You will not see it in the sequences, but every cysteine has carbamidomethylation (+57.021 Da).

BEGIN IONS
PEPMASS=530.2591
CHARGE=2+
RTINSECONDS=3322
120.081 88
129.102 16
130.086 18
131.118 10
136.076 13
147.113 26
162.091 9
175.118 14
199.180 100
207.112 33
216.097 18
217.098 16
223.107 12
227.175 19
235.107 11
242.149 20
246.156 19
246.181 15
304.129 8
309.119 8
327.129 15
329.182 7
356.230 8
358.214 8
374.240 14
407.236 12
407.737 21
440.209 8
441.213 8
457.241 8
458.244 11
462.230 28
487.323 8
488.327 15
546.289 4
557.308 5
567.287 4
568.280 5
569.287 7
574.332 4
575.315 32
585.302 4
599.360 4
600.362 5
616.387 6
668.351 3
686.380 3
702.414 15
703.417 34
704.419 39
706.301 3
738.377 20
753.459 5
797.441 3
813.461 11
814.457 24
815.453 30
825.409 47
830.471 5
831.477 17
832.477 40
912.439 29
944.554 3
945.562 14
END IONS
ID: FSSYLSEAR [almost certain, 99%]
Formula: C47H70N12O16
Monoisotopic mass: 1058.5033 Da
Matched intensity: 35%
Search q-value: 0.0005
Peak identities:
120.081	immonium F
136.076	immonium Y
175.118	y1
207.112	a2
217.098	b2-H2O
223.107	y4-NH3++
235.107	b2
246.156	y2
304.129	b3-H2O
462.230	y4
557.308	y5-H2O
575.315	y5
738.377	y6
825.409	y7
912.439	y8

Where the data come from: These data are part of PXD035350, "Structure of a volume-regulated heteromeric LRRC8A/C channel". Species in the dataset: Homo sapiens and Mus musculus. Enzyme: trypsin. Instrument | Orbitrap Exploris 480.